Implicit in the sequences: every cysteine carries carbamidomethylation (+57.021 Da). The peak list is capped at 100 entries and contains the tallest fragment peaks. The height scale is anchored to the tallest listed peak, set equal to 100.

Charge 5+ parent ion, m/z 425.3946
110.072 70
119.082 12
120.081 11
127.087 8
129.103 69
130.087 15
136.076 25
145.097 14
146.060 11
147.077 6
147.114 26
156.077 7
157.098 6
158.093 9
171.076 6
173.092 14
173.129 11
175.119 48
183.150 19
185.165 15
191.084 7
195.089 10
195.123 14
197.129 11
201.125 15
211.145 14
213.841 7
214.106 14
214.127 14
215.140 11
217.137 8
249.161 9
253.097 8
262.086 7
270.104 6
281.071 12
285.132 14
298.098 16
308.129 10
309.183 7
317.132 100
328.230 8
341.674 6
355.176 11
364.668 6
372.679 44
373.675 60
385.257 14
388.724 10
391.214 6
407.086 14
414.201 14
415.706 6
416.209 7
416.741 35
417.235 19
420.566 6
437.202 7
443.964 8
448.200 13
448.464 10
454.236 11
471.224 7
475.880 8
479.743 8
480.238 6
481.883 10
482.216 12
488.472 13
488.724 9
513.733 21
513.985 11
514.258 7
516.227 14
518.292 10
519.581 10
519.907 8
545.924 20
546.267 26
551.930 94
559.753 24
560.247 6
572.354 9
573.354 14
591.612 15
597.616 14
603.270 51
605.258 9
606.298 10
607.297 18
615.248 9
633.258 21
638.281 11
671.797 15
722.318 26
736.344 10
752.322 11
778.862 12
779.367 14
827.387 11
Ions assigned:
y1 +R 175.119
y8^2 415.706
y10^2 +CQ 559.753
y11^2 +S 603.270
y12^2 +H 671.797
y12^3 448.200
y13^2 +T 722.318
y13^3 481.883
y14^2 +L 778.862
y14^3 519.581
y15^2 +P 827.387
y15^3 551.930
y16^3 +H 597.616
b2 +AT 173.092
y1-17 158.093
y9-17^2 471.224
a2 145.097
Imm-H 110.072
y13^3 13C 482.216
y14^2 13C 779.367
ID: ATCHPLTHSCQCRPGAGGR
Estimated probability: 99%
PTMs: only the fixed ones | Formula: C83H135N33O27S3 | Monoisotopic mass: 2121.9367 Da | Precursor mass error: -0.1 ppm | Matched intensity: 29% | Backbone bonds with an ion: 10 of 18 | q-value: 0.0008 | Residues the ladder does not order: A1-T2, C10-Q11, C12-G18

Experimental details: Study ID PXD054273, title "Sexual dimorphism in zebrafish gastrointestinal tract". Organism(s): Danio rerio. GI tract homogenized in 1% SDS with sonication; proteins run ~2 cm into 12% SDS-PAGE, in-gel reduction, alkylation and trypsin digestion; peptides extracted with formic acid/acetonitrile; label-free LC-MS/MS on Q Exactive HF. Conditions of this sample: material: gastrointestinal tract. The proteins had been digested by trypsin. Run on Q Exactive HF, fragmented with HCD.